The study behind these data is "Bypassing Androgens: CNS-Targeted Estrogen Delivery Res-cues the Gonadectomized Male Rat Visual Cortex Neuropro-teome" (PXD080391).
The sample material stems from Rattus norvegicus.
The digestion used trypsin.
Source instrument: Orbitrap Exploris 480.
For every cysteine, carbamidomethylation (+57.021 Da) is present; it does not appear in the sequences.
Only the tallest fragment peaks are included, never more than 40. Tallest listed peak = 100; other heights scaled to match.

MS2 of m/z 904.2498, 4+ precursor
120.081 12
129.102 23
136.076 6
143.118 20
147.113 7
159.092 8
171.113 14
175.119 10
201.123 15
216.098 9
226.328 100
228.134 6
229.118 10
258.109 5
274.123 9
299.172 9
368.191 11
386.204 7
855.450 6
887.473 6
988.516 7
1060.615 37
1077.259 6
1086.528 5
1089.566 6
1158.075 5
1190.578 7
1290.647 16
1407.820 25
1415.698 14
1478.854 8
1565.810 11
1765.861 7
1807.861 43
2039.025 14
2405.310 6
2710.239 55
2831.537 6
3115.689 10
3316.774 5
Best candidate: AVQSIGNLGQQLGQGKEQWLAPLHPFLLQSISR - 0.90
PTMs: none | Calculated monoisotopic mass: 3612.9529 Da | Precursor error: +4.8 ppm | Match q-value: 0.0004 | Protein: RAS protein activator like 1 (Rasal1, D3ZHY9) | Position in protein: 504-536 | Measured neutral mass: 3612.970 Da
Interpreted peaks: 120.081 is imm(F); 143.118 is a2; 159.092 is imm(W); 171.113 is b2; 175.119 is y1; 299.172 is b3; 368.191 is b4-H2O; 386.204 is b4; 1060.615 is y9; 1407.820 is y12; 1478.854 is y13; 2405.310 is y21; 2831.537 is y25; 3115.689 is y28